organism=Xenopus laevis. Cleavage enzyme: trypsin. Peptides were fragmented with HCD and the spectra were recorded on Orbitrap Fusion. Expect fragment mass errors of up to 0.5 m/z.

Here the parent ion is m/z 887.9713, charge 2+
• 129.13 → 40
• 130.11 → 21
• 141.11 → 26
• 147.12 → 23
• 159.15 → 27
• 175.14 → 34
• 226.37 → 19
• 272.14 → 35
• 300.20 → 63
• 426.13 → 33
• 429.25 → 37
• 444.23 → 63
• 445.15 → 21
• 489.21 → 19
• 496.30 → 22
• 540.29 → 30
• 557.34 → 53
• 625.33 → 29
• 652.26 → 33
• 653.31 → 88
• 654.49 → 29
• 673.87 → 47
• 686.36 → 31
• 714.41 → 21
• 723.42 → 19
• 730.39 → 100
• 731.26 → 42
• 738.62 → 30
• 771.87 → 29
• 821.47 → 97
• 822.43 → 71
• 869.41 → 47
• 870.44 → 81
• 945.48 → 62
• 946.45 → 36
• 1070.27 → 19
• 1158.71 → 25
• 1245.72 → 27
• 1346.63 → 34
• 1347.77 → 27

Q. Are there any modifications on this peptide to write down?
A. No modification to report.

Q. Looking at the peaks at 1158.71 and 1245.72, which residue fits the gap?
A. Delta = 87.01; match: serine (S) (residue mass 87.03).

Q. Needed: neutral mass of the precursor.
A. First m/z − 1.00728, then × 2: 1773.928 Da.

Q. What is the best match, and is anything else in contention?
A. LWETSNVSKPSATNLK
Assignment confidence: almost certain
Next best: n/a

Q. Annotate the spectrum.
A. 129.13: y(1)-H2O; 147.12: y(1); 159.15: immonium W; 272.14: a(2); 300.20: b(2); 429.25: b(3); 673.87: y(13)++; 714.41: b(6)-NH3; 730.39: y(7); 738.62: y(14)++; 945.48: y(9); 946.45: y(9) 13C; 1158.71: y(11); 1245.72: y(12); 1346.63: y(13); 1347.77: y(13) 13C

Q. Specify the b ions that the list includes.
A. b2 and b3.

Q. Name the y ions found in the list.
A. y1, y7, y9, y11, y12, y13 and y14.

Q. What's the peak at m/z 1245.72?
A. The signal at m/z 1245.72 is annotated y(12): the last 12 residues (SNVSKPSATNLK), charge 1+.

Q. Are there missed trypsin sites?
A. No missed sites.